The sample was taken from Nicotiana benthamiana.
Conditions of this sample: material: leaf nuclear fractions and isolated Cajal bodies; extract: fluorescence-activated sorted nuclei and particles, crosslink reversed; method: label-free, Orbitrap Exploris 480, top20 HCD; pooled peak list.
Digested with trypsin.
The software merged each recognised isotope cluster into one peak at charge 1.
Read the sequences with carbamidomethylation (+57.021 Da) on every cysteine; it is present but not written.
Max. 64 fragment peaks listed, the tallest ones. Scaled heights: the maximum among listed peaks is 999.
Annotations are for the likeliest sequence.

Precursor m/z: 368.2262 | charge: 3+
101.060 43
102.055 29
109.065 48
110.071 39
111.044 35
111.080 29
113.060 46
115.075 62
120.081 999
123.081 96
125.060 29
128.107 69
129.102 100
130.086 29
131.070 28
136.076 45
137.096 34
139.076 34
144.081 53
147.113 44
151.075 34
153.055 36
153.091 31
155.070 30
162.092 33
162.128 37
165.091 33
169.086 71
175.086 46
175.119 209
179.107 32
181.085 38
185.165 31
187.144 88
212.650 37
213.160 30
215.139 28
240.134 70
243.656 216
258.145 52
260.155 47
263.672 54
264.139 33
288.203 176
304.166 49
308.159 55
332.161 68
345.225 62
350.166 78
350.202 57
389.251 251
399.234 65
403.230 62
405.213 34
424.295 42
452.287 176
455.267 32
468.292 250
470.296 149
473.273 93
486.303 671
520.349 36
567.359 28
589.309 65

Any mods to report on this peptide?
Negative.

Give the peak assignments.
175.119 (y1), 288.203 (y2), 389.251 (y3), 486.303 (y4), 243.656 (y4++), 258.145 (b2), 470.296 (b4), 468.292 (y4-H2O), 240.134 (b2-H2O), 452.287 (b4-H2O), 399.234 (b7-H2O++), 102.055 (a1), 185.165 (internal LV-CO), 187.144 (internal TL-CO), 213.160 (internal LV), 215.139 (internal TL), 120.081 (imm. F)

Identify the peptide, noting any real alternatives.
EKLVFPTLR
Probability: 99%
Runners-up: nothing close